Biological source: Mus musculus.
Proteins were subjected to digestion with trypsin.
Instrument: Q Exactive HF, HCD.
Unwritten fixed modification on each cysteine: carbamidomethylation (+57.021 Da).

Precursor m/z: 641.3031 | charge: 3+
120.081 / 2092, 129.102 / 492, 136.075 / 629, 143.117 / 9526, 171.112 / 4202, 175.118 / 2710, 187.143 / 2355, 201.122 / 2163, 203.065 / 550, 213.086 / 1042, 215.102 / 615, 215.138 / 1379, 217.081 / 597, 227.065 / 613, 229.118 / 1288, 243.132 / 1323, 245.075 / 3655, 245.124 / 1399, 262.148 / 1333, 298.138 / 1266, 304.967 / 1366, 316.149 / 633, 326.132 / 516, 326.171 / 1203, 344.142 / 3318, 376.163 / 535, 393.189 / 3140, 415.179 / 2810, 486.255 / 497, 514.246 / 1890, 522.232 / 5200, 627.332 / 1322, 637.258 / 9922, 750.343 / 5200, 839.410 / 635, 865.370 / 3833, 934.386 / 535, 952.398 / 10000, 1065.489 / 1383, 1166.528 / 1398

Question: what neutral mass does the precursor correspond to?
That works out to 1920.887 Da: (m/z − 1.00728) × 3.

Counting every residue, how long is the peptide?
17 residues in total.

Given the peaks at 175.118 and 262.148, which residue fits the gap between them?
Here the gap is 87.030, a match for serine (S) with its residue mass of 87.032.

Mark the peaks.
mz,ion
952.398,y8
637.258,y5
143.117,a2
522.232,y4
750.343,y6
171.112,b2
865.370,y7
245.075,int(ED)
344.142,int(VED)
393.189,y3
415.179,b4
175.118,y1
187.143,int(TL-28)
201.122,int(LS)
514.246,b5
245.124,y2-17
1166.528,y10
1065.489,y9
215.138,int(TL)
262.148,y2
243.132,int(LE)
627.332,b6
229.118,int(VE)
298.138,int(LSD-18)
839.410,b8-18
316.149,int(LSD)
215.102,int(DV)
227.065,int(ED-18)
217.081,int(ED-28)
203.065,int(SD)
934.386,y8-18
376.163,y3-17
326.132,int(VED-18)
486.255,a5

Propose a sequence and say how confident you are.
AVEDVLETLSDIDEMSR (99%)

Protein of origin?
Integrator complex subunit 1 (Ints1, Q6P4S8), residues 2064 to 2080.

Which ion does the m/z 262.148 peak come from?
m/z: 262.148 | Ion: y2 | Description: the last 2 residues (SR), charge 1+

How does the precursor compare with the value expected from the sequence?
Error in ppm: -5.8 (calculated m/z 641.3068).